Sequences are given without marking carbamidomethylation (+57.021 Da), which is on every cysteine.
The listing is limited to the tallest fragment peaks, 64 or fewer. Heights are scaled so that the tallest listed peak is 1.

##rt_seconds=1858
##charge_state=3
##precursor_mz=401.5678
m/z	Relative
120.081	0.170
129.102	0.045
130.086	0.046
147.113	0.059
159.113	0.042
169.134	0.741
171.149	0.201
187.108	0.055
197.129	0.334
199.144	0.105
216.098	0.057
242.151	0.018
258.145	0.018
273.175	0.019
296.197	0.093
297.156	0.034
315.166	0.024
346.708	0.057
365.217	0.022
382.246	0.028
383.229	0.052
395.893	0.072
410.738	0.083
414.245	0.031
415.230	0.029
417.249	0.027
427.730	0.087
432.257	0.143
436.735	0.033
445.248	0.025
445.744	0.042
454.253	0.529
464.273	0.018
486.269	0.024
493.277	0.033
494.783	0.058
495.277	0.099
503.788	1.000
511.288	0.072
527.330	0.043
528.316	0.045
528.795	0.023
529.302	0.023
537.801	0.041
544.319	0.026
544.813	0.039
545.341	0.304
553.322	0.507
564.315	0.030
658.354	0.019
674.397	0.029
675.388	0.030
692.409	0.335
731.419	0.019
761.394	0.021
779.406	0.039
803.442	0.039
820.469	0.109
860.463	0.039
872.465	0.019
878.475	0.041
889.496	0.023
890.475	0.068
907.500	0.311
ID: PVVSQFLREK [0.99]
Calculated monoisotopic mass: 1201.6819 Da
Mass error: -0.3 ppm
Matched intensity: 93%
Precursor neutral mass: 1201.682 Da
Matched peaks: 120.081 = imm F; 129.102 = y1-H2O; 130.086 = y1-NH3; 147.113 = y1; 159.113 = VS-CO internal; 169.134 = a2; 171.149 = VV-CO internal; 187.108 = VS internal; 197.129 = b2; 199.144 = VV internal; 216.098 = SQ internal; 258.145 = y2-H2O; 273.175 = y4^2+; 296.197 = b3; 297.156 = VSQ-H2O internal; 315.166 = VSQ internal; 346.708 = y5^2+; 365.217 = b4-H2O; 383.229 = b4; 395.893 = precursor-NH3^3+; 410.738 = y6^2+; 414.245 = y3-H2O; 415.230 = y3-NH3; 432.257 = y3; 445.248 = y7-H2O^2+; 445.744 = y7-NH3^2+; 454.253 = y7^2+; 464.273 = b8^2+; 493.277 = b5-H2O; 494.783 = y8-H2O^2+; 495.277 = y8-NH3^2+; 503.788 = y8^2+; 511.288 = b5; 527.330 = y4-H2O; 528.316 = y4-NH3; 528.795 = b9^2+; 544.319 = y9-H2O^2+; 544.813 = y9-NH3^2+; 545.341 = y4; 553.322 = y9^2+; 658.354 = b6; 674.397 = y5-H2O; 675.388 = y5-NH3; 692.409 = y5; 803.442 = y6-NH3; 820.469 = y6; 889.496 = y7-H2O; 890.475 = y7-NH3; 907.500 = y7

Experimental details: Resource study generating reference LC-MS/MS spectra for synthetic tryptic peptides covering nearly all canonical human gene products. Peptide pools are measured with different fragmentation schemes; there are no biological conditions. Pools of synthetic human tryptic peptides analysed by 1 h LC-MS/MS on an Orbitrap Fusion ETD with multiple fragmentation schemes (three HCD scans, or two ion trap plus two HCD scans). The sample: run type: standard. Ions fragmented via HCD. The sample consists of synthetic peptides.